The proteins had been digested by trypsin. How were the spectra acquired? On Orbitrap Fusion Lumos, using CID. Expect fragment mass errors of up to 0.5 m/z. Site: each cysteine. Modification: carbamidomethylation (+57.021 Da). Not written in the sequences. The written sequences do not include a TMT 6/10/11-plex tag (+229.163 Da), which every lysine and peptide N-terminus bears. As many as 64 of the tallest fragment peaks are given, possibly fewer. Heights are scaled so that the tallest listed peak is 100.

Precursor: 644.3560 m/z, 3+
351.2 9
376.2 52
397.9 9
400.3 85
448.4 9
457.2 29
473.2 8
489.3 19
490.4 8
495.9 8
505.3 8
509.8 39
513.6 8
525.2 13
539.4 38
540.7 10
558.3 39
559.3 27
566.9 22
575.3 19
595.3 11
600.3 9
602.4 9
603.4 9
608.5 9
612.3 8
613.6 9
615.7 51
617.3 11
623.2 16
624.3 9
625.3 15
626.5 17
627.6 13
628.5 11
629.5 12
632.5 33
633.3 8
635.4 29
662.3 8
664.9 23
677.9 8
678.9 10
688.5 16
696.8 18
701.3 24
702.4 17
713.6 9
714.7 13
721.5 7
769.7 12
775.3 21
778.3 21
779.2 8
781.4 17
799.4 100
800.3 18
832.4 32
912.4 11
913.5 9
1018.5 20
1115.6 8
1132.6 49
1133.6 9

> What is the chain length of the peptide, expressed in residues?
A total of 12 residues.

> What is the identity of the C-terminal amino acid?
Lysine, K.

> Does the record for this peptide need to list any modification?
Yes, the following: oxidation on M1.

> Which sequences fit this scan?
M(+15.99)VVSIGWNPYYK
Chance of being right: 0.99
Runners-up: none in contention

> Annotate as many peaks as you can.
376.2 y1, 539.4 y2, 702.4 y3, 799.4 y4, 400.3 y4 2+, 457.2 y5 2+, 635.4 y8 2+, 678.9 y9 2+, 575.3 b3, 662.3 b4, 832.4 b6, 1018.5 b7, 509.8 b7 2+, 1132.6 b8, 566.9 b8 2+, 615.7 b9 2+, 696.8 b10 2+, 781.4 y4-H2O, 1115.6 b8-NH3, 778.3 b11 2+ or y11 2+, 800.3 y4 M+1, 1133.6 b8 M+1